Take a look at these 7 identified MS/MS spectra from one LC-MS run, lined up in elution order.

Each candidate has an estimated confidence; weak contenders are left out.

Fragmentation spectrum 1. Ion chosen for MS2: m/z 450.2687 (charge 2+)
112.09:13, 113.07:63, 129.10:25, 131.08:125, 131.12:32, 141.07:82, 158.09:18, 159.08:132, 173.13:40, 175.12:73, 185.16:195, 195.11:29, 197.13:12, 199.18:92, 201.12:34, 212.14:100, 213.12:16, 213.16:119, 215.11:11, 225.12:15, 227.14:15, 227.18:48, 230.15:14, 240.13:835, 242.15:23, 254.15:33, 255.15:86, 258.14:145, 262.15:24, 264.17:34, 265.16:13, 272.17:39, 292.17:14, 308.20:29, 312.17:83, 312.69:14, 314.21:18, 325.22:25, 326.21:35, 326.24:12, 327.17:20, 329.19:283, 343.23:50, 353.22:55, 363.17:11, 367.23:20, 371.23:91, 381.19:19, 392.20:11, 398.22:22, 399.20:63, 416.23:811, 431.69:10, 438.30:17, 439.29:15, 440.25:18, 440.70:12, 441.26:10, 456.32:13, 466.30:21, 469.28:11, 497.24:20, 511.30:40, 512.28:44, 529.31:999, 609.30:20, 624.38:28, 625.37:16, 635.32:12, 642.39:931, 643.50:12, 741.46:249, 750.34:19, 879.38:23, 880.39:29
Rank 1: GTVLLSGPR
Reliability: 99%
From protein: Large ribosomal subunit protein eL18 (Rpl18, P35980) | Location: 135-143 | Protein's organism: Mus musculus | Order taken from the database: G1-T2
Identified fragments:
  529.31 y_5
  642.39 y_6
  240.13 b_3-H2O
  416.23 y_4
  329.19 y_3
  741.46 y_7
  185.16 int VL-CO
  258.14 b_3
  159.08 b_2
  131.08 a_2
  213.16 int VL
  199.18 int LL-CO
  371.23 b_4
  255.15 y_2-NH3
  312.17 y_3-NH3
  141.07 b_2-H2O
  175.12 y_1
  399.20 y_4-NH3
  353.22 b_4-H2O
  343.23 a_4
  227.18 int LL
  512.28 y_5-NH3
  511.30 y_5-H2O
  173.13 int TV-CO
  272.17 y_2
  201.12 int TV
  624.38 y_6-H2O
  398.22 y_4-H2O
  466.30 b_5-H2O
  314.21 int TVL
  158.09 y_1-NH3
  625.37 y_6-NH3
  230.15 a_3
  312.69 y_6-H2O++
  265.16 y_5++
  112.09 imm R-NH3
  326.24 int VLL
  441.26 precursor-H2O++

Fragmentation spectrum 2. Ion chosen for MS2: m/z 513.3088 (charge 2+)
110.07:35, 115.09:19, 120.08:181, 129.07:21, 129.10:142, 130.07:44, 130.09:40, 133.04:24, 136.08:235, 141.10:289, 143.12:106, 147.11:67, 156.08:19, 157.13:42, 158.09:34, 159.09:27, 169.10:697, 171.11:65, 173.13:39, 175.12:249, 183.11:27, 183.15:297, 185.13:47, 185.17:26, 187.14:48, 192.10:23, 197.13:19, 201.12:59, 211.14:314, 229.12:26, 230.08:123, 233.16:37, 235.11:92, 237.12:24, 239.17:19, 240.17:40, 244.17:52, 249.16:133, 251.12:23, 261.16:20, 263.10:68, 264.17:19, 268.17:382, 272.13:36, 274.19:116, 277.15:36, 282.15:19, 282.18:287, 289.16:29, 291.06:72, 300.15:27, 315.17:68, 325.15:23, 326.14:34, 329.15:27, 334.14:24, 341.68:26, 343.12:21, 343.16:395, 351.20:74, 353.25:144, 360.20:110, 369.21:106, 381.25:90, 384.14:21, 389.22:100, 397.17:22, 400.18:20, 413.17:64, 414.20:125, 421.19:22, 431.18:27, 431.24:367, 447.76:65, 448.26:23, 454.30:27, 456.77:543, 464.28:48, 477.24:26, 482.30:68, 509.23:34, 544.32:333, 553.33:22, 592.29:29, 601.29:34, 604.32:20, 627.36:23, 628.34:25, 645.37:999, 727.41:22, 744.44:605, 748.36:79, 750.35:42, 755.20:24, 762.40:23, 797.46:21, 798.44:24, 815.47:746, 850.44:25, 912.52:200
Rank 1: LPAVTLAANR
Reliability: 99%
From protein: Histone-lysine N-methyltransferase, H3 lysine-36 specific (Nsd1, O88491) | Location: 955-964 | Protein's organism: Mus musculus | Order taken from the database: none
Identified fragments:
  645.37 y_6
  815.47 y_8
  169.10 int PA
  744.44 y_7
  456.77 y_9++
  268.17 int PAV
  431.24 y_4
  544.32 y_5
  211.14 b_2
  183.15 a_2
  141.10 int PA-CO
  282.18 b_3
  175.12 y_1
  912.52 y_9
  353.25 a_4
  360.20 y_3
  143.12 int AV-CO
  369.21 int PAVT
  381.25 b_4
  482.30 b_5
  447.76 y_9-H2O++
  171.11 int AV
  201.12 int VT
  464.28 b_5-H2O
  185.13 int LA
  157.13 int LA-CO
  173.13 int VT-CO
  272.13 y_2-NH3
  158.09 y_1-NH3
  289.16 y_2
  454.30 a_5
  183.11 int VT-H2O
  628.34 y_6-NH3
  798.44 y_8-NH3
  627.36 y_6-H2O
  727.41 y_7-NH3
  553.33 int PAVTLA
  797.46 y_8-H2O
  264.17 b_3-H2O

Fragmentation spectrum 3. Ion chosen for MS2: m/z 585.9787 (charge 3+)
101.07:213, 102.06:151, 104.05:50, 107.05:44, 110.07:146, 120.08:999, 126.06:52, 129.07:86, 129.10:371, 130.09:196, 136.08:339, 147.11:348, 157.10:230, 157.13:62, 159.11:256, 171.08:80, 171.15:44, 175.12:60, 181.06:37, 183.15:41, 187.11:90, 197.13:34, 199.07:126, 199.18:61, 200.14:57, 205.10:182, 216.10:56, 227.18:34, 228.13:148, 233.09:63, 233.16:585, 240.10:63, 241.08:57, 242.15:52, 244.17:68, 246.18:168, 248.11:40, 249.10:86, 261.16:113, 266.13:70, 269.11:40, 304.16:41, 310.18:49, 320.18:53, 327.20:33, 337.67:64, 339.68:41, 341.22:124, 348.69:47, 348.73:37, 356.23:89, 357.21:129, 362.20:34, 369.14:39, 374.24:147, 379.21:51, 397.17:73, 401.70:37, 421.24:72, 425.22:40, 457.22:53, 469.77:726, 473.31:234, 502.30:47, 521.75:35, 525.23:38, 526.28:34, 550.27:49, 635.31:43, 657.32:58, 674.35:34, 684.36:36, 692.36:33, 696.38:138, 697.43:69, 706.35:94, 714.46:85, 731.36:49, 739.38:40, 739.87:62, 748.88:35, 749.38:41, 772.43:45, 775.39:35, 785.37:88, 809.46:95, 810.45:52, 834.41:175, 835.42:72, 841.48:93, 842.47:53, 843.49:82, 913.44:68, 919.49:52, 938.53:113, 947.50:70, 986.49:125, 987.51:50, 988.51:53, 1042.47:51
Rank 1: FLQHMQQEQIVQVK
Reliability: 99%
From protein: Eukaryotic translation initiation factor 2D (Eif2d, Q61211) | Location: 307-320 | Protein's organism: Mus musculus | Order taken from the database: F1-L2, Q9-I10
Identified fragments:
  120.08 imm F
  233.16 a_2
  129.10 y_1-H2O
  147.11 y_1
  473.31 y_4
  101.07 imm Q
  130.09 y_1-NH3
  246.18 y_2
  102.06 imm E
  374.24 y_3
  110.07 imm H
  357.21 y_3-NH3
  341.22 int QIV
  261.16 b_2
  356.23 y_3-H2O
  785.37 b_6
  714.46 y_6
  843.49 y_7
  697.43 y_6-NH3
  913.44 b_7
  739.87 y_12-NH3++
  657.32 b_5
  457.22 b_7++
  1042.47 b_8
  104.05 imm M
  739.38 y_12-H2O++
  525.23 int QHMQ
  684.36 y_11++
  521.75 b_8++
  526.28 b_4
  327.20 int VQV

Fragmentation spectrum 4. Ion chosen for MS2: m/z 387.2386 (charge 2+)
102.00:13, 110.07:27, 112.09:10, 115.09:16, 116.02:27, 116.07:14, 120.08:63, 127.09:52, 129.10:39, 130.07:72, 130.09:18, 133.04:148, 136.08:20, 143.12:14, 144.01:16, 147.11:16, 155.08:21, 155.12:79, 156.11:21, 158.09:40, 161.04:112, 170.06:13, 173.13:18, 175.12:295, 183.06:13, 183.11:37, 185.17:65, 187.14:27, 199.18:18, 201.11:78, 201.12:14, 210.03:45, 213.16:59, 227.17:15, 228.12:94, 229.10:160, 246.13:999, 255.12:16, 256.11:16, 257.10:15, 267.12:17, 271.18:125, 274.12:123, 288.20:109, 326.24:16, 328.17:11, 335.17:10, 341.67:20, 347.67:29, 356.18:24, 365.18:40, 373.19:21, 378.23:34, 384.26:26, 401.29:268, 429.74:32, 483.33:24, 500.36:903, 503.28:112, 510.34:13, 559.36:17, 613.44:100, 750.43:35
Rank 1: MAAVLLR
Reliability: 95%
From protein: Importin-5 (Ipo5, Q8BKC5) | Location: 61-67 | Protein's organism: Mus musculus | Order taken from the database: M1-A3
Identified fragments:
  246.13 a_3
  500.36 y_4
  175.12 y_1
  401.29 y_3
  271.18 y_2-NH3
  274.12 b_3
  288.20 y_2
  185.17 int VL-CO
  213.16 int VL
  158.09 y_1-NH3
  378.23 precursor-H2O++
  384.26 y_3-NH3
  483.33 y_4-NH3
  373.19 b_4
  199.18 int LL-CO
  326.24 int VLL
  256.11 b_3-H2O
  227.17 int LL
  112.09 imm R-NH3

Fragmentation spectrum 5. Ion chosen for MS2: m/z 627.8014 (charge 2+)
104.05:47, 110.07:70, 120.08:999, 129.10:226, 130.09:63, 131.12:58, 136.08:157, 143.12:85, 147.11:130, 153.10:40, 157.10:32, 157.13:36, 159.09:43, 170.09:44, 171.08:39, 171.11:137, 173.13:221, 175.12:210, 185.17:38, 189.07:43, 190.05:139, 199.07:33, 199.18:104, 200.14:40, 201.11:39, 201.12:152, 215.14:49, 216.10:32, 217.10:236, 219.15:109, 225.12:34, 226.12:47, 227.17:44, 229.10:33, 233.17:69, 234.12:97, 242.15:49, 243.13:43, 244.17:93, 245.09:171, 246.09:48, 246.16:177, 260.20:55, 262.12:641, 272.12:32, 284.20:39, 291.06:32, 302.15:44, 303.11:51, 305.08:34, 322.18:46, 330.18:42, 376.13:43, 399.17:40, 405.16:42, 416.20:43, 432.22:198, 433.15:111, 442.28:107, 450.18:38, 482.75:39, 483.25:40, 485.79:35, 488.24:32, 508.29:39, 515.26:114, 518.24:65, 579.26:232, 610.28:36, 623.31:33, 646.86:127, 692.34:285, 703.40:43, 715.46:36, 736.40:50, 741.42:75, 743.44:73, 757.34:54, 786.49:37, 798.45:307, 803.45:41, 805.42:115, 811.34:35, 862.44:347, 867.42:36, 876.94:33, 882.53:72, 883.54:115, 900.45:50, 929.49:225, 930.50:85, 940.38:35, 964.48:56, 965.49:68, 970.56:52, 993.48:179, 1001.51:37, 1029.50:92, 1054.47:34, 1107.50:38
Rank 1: FNMGLLM(ox)GEAR
Reliability: 99%
From protein: Glutamine--tRNA ligase (Qars1, Q8BML9) | Location: 144-154 | Protein's organism: Mus musculus | Order taken from the database: F1-N2, G8-E9
Identified fragments:
  120.08 imm F
  262.12 b_2
  862.44 y_8
  798.45 y_8-CH4SO
  692.34 y_6
  579.26 y_5
  929.49 y_9-CH4SO
  175.12 y_1
  432.22 y_4
  993.48 y_9
  246.16 y_2
  245.09 b_2-NH3
  171.11 int GL
  805.42 y_7
  515.26 y_5-CH4SO
  433.15 b_4-NH3
  199.18 int LL-CO
  234.12 a_2
  143.12 int GL-CO
  741.42 y_7-CH4SO
  303.11 int NMG
  246.09 int NM
  104.05 imm M
  227.17 int LL
  302.15 int MGL
  376.13 b_3-NH3
  189.07 int MG
  284.20 int GLL
  450.18 b_4
  488.24 y_9-H2O++

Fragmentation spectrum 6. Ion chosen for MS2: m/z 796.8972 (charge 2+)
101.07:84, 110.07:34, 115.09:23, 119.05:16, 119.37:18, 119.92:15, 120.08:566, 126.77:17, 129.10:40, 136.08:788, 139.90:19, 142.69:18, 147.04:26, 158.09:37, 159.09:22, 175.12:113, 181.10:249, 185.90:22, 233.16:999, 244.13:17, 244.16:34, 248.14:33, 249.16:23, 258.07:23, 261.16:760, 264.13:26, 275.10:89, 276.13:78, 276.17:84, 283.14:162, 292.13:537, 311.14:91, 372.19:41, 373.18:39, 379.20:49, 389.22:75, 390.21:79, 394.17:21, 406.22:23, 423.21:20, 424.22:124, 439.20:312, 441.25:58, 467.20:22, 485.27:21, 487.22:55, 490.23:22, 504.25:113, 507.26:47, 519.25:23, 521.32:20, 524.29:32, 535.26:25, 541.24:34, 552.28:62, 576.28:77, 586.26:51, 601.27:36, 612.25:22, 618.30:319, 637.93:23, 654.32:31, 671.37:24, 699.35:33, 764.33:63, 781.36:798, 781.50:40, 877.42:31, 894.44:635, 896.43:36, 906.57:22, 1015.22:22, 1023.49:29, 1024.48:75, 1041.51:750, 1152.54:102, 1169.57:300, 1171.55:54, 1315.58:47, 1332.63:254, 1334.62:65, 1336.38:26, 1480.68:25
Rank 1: IFYQFLYNNNTR
Reliability: 99%
From protein: Polycomb protein Suz12 (Suz12, Q80U70) | Location: 430-441 | Protein's organism: Mus musculus | Order taken from the database: I1-F2
Identified fragments:
  233.16 a_2
  781.36 y_6
  136.08 imm Y
  261.16 b_2
  1041.51 y_8
  894.44 y_7
  120.08 imm F
  292.13 int YQ
  618.30 y_5
  439.20 int FYQ
  1169.57 y_9
  1332.63 y_10
  283.14 int FY-CO
  424.22 b_3
  175.12 y_1
  504.25 y_4
  1152.54 y_9-NH3
  311.14 int FY
  101.07 imm Q
  276.17 y_2
  390.21 y_3
  276.13 int QF
  576.28 y_9-H2O++
  1024.48 y_8-NH3
  389.22 int QFL
  764.33 y_6-NH3
  552.28 b_4
  487.22 y_4-NH3
  586.26 int FYQF
  373.18 y_3-NH3
  158.09 y_1-NH3
  601.27 y_5-NH3
  699.35 b_5
  248.14 int QF-CO
  524.29 a_4
  877.42 y_7-NH3
  264.13 int YQ-CO
  535.26 b_4-NH3

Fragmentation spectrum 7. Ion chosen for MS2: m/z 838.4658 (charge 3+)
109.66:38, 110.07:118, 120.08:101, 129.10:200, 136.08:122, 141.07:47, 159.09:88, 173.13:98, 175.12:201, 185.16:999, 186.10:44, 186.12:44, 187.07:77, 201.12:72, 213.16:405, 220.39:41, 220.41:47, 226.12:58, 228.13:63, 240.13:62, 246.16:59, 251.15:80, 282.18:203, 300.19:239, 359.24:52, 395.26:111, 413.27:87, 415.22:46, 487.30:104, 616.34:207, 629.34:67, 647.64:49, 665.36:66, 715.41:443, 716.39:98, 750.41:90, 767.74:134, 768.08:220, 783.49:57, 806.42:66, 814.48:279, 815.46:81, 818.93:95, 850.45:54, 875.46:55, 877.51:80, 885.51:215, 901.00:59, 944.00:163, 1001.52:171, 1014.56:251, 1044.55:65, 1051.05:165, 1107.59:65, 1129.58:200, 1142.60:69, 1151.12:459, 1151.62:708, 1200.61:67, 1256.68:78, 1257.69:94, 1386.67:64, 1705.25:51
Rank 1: LVSLVDHLHLEKDEAVVEQIAR
Reliability: 99%
From protein: Myb-binding protein 1A (Mybbp1a, Q7TPV4) | Location: 454-475 | Protein's organism: Mus musculus | Order taken from the database: L1-V2, H7-L8, L10-E11
Identified fragments:
  185.16 a_2
  1151.62 y_20++ isotope
  1151.12 y_20++
  715.41 y_6
  213.16 b_2
  814.48 y_7
  1014.56 b_9
  300.19 b_3
  885.51 y_8
  616.34 y_5
  282.18 b_3-H2O
  175.12 y_1
  1129.58 y_10
  1001.52 y_17++
  1051.05 y_18++
  944.00 y_16++
  110.07 imm H
  395.26 b_4-H2O
  487.30 y_4
  173.13 int SL-CO
  818.93 y_14++
  1257.69 y_11
  750.41 b_13++
  413.27 b_4
  877.51 b_8
  251.15 int HL
  1256.68 b_11
  201.12 int SL
  1142.60 y_20-NH3++
  629.34 y_11++
  806.42 b_14-NH3++
  1107.59 y_19++
  246.16 y_2
  850.45 b_15++
  359.24 y_3
  415.22 int SLVD

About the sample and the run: Taxonomy: Mus musculus. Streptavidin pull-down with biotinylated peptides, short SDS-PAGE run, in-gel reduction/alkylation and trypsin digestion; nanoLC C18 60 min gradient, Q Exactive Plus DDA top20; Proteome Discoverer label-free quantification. The proteins were cleaved with trypsin. Fragmentation: HCD.